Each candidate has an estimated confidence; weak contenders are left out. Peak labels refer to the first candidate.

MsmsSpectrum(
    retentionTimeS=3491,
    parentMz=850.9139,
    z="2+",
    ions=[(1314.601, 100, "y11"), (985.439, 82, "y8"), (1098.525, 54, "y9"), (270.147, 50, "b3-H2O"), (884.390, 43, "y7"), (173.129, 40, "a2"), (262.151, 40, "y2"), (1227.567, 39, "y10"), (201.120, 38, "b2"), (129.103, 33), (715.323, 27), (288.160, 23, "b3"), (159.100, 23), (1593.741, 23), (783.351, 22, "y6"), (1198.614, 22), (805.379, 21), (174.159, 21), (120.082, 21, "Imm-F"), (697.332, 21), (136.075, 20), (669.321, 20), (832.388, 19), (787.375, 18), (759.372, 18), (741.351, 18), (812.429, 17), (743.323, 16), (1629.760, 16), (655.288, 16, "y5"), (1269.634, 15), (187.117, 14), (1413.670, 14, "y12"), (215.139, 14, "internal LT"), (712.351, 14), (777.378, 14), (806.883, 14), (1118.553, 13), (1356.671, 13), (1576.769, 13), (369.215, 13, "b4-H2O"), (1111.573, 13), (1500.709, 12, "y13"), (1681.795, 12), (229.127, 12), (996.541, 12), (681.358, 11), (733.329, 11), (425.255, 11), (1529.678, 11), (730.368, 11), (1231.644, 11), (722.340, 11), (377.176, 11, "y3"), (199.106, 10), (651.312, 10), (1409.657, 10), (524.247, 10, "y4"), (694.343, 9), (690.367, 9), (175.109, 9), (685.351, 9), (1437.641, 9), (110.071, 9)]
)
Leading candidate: SLSVSELTTQMFDSR
Match probability: 99%
Calculated mass: 1699.8087 Da
Mass error: +2.7 ppm
Matched intensity: 49%
Bond coverage: 12 of 14

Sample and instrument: Digestion enzyme: trypsin.